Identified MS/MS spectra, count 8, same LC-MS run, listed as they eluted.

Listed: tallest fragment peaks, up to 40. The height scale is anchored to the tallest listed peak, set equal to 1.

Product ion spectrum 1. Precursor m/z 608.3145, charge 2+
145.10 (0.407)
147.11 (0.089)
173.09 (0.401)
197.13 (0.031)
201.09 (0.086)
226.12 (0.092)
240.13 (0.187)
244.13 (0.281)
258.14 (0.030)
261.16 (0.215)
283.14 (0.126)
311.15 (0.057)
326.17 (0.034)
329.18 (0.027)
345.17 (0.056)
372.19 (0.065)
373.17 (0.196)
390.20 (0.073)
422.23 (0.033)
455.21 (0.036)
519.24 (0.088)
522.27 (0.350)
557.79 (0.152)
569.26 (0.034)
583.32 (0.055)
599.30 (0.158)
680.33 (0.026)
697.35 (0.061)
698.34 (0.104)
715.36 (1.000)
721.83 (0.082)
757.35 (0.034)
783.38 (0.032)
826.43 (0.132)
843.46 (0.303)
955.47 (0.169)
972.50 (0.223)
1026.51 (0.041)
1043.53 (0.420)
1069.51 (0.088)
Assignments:
| m/z | ion |
|---|---|
| 145.10 | a2 |
| 147.11 | y1 |
| 173.09 | b2 |
| 197.13 | int. PV |
| 201.09 | int. AE |
| 226.12 | b3-H2O |
| 240.13 | int. EK-H2O |
| 244.13 | b3 |
| 258.14 | int. EK |
| 261.16 | y2 |
| 326.17 | int. PVE |
| 329.18 | int. AEK |
| 345.17 | a4 |
| 372.19 | y3-H2O |
| 373.17 | b4 |
| 390.20 | y3 |
| 422.23 | y7++ |
| 455.21 | int. PVEE |
| 519.24 | y4 |
| 522.27 | y9++ |
| 557.79 | y10++ |
| 599.30 | precursor-H2O++ |
| 697.35 | y6-H2O |
| 698.34 | y6-NH3 |
| 715.36 | y6 |
| 826.43 | b8 |
| 843.46 | y7 |
| 955.47 | b9 |
| 972.50 | y8 |
| 1026.51 | y9-NH3 |
| 1043.53 | y9 |
| 1069.51 | b10 |
Assignment: TAAEKPVEENK (high)
Monoisotopic mass: 1214.6143 Da
Intensity explained: 93%
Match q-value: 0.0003
From protein: Histone H2B (AXX17_At1g07480, A0A178WBK5)
Location: 14-24

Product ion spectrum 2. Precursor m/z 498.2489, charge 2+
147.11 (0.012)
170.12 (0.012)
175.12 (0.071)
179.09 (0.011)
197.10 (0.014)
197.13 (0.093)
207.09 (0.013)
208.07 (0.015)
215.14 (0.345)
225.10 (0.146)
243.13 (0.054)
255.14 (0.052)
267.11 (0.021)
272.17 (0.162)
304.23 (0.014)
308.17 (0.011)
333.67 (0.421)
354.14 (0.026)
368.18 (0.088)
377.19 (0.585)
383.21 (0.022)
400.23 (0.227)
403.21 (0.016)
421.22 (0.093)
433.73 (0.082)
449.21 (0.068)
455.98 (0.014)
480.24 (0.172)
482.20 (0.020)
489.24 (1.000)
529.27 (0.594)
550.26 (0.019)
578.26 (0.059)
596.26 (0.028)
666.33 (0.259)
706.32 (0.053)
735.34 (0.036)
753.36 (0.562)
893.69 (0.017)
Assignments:
| m/z | ion |
|---|---|
| 175.12 | y1 |
| 207.09 | int. SH-H2O |
| 215.14 | a2 |
| 225.10 | int. SH |
| 243.13 | b2 |
| 255.14 | y2-NH3 |
| 267.11 | int. HE |
| 272.17 | y2 |
| 333.67 | y5++ |
| 354.14 | int. SHE |
| 368.18 | y6-H2O++ |
| 377.19 | y6++ |
| 383.21 | y3-NH3 |
| 400.23 | y3 |
| 433.73 | y7++ |
| 449.21 | b4-H2O |
| 482.20 | int. SHEQ |
| 489.24 | precursor-H2O++ |
| 529.27 | y4 |
| 578.26 | b5-H2O |
| 596.26 | b5 |
| 666.33 | y5 |
| 706.32 | b6-H2O |
| 735.34 | y6-H2O |
| 753.36 | y6 |
Assignment: ELSHEQPR (high)
Monoisotopic mass: 994.4832 Da
Intensity explained: 91%
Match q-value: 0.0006

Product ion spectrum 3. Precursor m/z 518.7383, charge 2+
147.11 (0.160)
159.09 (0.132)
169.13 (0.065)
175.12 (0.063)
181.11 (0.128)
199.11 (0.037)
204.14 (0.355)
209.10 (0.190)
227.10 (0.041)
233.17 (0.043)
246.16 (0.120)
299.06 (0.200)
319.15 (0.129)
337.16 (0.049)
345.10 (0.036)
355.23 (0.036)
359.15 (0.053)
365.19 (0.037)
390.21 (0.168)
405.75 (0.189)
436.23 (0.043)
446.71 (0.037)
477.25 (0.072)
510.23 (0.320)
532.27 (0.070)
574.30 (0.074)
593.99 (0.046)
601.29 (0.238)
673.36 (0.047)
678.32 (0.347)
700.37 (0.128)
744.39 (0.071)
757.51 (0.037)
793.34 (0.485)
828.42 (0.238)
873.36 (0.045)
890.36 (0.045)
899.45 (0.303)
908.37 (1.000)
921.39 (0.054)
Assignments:
| m/z | ion |
|---|---|
| 147.11 | y1 |
| 159.09 | Imm-W |
| 204.14 | y2 |
| 227.10 | b2-NH3 |
| 345.10 | int. DDGG |
| 359.15 | b3 |
| 390.21 | y3 |
| 477.25 | y4 |
| 510.23 | precursor-NH3++ |
| 678.32 | y7 |
| 793.34 | y8 |
| 890.36 | b9 |
| 908.37 | y9 |
Assignment: KDDGGSSWGK (high)
Monoisotopic mass: 1035.4621 Da
Intensity explained: 54%
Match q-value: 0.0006

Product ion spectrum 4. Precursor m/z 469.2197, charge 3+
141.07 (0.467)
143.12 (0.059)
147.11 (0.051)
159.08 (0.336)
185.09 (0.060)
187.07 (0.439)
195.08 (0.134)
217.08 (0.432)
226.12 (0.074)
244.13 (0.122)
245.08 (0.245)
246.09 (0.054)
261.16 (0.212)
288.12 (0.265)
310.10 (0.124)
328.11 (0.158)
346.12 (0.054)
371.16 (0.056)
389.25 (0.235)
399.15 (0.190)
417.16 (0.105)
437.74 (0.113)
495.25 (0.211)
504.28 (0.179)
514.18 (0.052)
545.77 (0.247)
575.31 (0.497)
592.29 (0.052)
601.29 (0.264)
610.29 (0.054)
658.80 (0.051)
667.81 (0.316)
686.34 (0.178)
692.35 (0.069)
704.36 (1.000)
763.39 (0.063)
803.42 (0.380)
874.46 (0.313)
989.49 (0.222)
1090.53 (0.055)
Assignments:
| m/z | ion |
|---|---|
| 147.11 | y1 |
| 159.08 | a2 |
| 187.07 | b2 |
| 217.08 | int. TD |
| 244.13 | y2-NH3 |
| 245.08 | int. DE |
| 261.16 | y2 |
| 288.12 | a3 |
| 328.11 | int. DET-H2O |
| 346.12 | int. DET |
| 389.25 | y3 |
| 399.15 | b4-H2O |
| 417.16 | b4 |
| 437.74 | y8++ |
| 495.25 | y9++ |
| 504.28 | y4 |
| 514.18 | b5-H2O |
| 545.77 | y10++ |
| 575.31 | y5 |
| 601.29 | y11-H2O++ |
| 610.29 | y11++ |
| 658.80 | y12-H2O++ |
| 667.81 | y12++ |
| 686.34 | y6-H2O |
| 704.36 | y6 |
| 803.42 | y7 |
| 874.46 | y8 |
| 989.49 | y9 |
| 1090.53 | y10 |
Assignment: ADETDAVEADKNK (high)
Monoisotopic mass: 1404.6369 Da
Intensity explained: 85%
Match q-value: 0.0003

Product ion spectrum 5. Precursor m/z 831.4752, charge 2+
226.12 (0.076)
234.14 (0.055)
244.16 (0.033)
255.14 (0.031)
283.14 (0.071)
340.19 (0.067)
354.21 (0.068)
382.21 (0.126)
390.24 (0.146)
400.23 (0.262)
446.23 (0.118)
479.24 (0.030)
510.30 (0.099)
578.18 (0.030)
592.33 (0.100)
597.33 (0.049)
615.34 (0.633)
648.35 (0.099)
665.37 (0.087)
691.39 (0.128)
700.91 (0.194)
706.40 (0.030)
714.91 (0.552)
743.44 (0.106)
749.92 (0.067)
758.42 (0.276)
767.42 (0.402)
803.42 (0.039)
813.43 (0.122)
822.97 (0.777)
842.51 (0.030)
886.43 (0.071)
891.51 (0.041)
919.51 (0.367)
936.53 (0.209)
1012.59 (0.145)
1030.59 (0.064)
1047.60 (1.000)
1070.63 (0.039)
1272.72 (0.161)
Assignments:
| m/z | ion |
|---|---|
| 226.12 | int. PQ |
| 234.14 | y2 |
| 283.14 | int. PQG |
| 354.21 | int. KPQ |
| 382.21 | int. PQGV |
| 390.24 | y4 |
| 479.24 | b4 |
| 592.33 | b5 |
| 597.33 | y6-H2O |
| 615.34 | y6 |
| 665.37 | b12++ |
| 691.39 | b6 |
| 706.40 | b13-NH3++ |
| 714.91 | b13++ |
| 743.44 | y7 |
| 758.42 | b14++ |
| 803.42 | b7-NH3 |
| 822.97 | precursor-NH3++ |
| 842.51 | y8 |
| 891.51 | a8 |
| 919.51 | b8 |
| 1047.60 | b9 |
| 1070.63 | y10 |
| 1272.72 | b11 |
Assignment: RGQHIVEVKPQGVSK (high)
Monoisotopic mass: 1660.9373 Da
Intensity explained: 71%
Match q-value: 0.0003

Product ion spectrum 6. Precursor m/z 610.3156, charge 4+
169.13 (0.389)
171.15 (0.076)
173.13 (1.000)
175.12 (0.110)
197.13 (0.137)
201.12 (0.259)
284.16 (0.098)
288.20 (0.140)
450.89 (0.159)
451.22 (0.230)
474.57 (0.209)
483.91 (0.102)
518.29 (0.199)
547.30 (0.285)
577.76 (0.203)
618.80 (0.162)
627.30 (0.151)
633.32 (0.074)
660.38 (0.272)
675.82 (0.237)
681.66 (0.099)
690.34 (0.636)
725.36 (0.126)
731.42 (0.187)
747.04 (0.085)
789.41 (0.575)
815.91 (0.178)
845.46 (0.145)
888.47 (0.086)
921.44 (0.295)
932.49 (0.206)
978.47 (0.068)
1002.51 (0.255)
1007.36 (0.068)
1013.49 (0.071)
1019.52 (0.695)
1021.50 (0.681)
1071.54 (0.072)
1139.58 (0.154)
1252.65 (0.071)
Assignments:
| m/z | ion |
|---|---|
| 169.13 | int. PV-CO |
| 173.13 | a2 |
| 175.12 | y1 |
| 197.13 | int. PV |
| 201.12 | b2 |
| 284.16 | int. PVS |
| 288.20 | y2 |
| 518.29 | y4 |
| 633.32 | y5 |
| 690.34 | y6 |
| 789.41 | y7 |
| 888.47 | y8 |
| 921.44 | y16++ |
| 1002.51 | y9 |
| 1021.50 | y18++ |
| 1139.58 | y10 |
| 1252.65 | y11 |
Assignment: SLPVSLSDSHYLHNVVGDTEIR (high)
Monoisotopic mass: 2437.2238 Da
Intensity explained: 56%
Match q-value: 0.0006

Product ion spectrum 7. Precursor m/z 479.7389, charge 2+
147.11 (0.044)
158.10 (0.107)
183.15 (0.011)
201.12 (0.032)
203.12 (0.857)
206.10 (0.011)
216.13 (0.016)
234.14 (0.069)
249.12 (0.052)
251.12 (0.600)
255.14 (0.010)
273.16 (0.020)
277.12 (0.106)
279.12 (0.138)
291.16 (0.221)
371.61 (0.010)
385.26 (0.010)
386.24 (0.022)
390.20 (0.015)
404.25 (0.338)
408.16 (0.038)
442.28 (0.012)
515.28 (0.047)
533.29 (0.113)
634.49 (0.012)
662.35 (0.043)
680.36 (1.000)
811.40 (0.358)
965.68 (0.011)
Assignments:
| m/z | ion |
|---|---|
| 147.11 | y1 |
| 216.13 | y2-H2O |
| 234.14 | y2 |
| 249.12 | int. FE-CO |
| 251.12 | a2 |
| 273.16 | y3-H2O |
| 277.12 | int. FE |
| 279.12 | b2 |
| 291.16 | y3 |
| 386.24 | y4-H2O |
| 390.20 | int. FEL |
| 404.25 | y4 |
| 408.16 | int. MFE |
| 515.28 | y5-H2O |
| 533.29 | y5 |
| 662.35 | y6-H2O |
| 680.36 | y6 |
| 811.40 | y7 |
Assignment: FMFELGSK (high)
Monoisotopic mass: 957.4630 Da
Intensity explained: 75%
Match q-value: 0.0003

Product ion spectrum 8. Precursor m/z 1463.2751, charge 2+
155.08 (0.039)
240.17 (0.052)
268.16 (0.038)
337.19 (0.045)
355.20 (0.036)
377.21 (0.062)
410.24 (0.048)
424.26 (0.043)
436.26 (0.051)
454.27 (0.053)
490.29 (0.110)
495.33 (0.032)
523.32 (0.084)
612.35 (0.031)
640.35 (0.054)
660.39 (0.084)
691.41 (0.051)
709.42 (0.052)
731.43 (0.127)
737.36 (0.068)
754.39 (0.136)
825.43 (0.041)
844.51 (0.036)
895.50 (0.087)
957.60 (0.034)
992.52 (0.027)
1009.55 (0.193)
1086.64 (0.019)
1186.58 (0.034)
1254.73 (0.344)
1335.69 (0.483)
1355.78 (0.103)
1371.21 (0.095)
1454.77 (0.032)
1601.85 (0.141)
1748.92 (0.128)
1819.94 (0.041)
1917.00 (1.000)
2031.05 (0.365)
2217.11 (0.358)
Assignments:
| m/z | ion |
|---|---|
| 155.08 | int. PG |
| 268.16 | int. PGI |
| 355.20 | int. PGIS |
| 377.21 | y3 |
| 410.24 | b5 |
| 454.27 | int. PGISV |
| 490.29 | y4 |
| 495.33 | a6 |
| 523.32 | b6 |
| 660.39 | y6 |
| 691.41 | b8-H2O |
| 709.42 | b8 |
| 731.43 | y7 |
| 844.51 | y8 |
| 895.50 | b9 |
| 957.60 | y9 |
| 992.52 | b10-NH3 |
| 1009.55 | b10 |
| 1086.64 | y10 |
| 1254.73 | y12 |
| 1335.69 | y25++ |
| 1355.78 | y13 |
| 1371.21 | y26++ |
| 1454.77 | precursor-NH3++ |
| 1601.85 | y15 |
| 1748.92 | y16 |
| 1819.94 | y17 |
| 1917.00 | y18 |
| 2031.05 | y19 |
| 2217.11 | y20 |
Assignment: IAAPGISVWNPAFDMTPAELIAGIITEK (high)
Monoisotopic mass: 2924.5358 Da
Intensity explained: 89%
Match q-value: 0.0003

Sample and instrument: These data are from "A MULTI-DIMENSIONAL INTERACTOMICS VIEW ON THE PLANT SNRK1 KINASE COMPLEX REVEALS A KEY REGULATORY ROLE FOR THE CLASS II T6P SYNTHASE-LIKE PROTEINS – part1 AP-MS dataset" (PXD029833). Sample species: Arabidopsis thaliana. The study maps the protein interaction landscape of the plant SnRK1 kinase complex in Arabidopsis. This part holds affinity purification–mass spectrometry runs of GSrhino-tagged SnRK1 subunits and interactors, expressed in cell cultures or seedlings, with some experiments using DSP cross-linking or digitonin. Proteolysis: trypsin.